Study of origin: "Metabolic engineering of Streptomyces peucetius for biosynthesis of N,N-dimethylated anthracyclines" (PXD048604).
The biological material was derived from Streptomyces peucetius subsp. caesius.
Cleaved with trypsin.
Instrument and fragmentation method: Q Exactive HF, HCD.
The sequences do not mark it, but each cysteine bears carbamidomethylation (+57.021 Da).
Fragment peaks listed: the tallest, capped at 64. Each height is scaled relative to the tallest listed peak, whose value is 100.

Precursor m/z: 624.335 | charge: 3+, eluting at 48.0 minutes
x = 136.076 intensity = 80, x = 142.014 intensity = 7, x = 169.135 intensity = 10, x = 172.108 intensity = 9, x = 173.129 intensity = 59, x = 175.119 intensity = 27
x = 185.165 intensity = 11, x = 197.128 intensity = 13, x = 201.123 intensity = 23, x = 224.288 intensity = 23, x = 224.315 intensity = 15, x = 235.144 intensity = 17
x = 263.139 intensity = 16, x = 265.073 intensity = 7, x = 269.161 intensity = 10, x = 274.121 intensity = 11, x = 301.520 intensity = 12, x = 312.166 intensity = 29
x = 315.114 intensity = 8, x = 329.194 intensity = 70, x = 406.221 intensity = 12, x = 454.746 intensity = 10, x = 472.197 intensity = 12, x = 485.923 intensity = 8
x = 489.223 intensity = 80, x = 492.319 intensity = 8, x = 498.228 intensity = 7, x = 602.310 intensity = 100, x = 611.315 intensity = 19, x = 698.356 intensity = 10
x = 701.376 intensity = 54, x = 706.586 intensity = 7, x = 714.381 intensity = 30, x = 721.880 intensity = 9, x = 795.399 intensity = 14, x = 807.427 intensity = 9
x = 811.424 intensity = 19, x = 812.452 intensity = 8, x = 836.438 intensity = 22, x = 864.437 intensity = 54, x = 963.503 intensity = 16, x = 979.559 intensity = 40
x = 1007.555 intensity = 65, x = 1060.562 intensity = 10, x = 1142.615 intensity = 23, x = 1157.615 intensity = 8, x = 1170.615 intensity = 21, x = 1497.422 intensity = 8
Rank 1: SLIDREPPVYVICPGR, probability 99%
Modified residues: only the fixed ones; Formula: C83H135N23O24S; Intensity explained: 82%; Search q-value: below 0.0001; Taxon: Streptomyces peucetius
Fragment assignments: 136.076 = Imm-Y, 169.135 = PV-CO internal, 173.129 = a2, 175.119 = y1, 197.128 = PV internal, 201.123 = b2, 235.144 = VY-CO internal, 263.139 = VY internal, 274.121 = IC internal, 312.166 = y3-NH3, 315.114 = CPG internal, 329.194 = y3, 406.221 = b7++, 454.746 = b8++, 472.197 = y4-NH3, 489.223 = y4, 498.228 = DREP internal, 602.310 = y5, 701.376 = y6, 714.381 = b6, 721.880 = y12++, 811.424 = b7, 864.437 = y7, 963.503 = y8, 979.559 = a9, 1007.555 = b9, 1060.562 = y9, 1142.615 = a10, 1157.615 = y10, 1170.615 = b10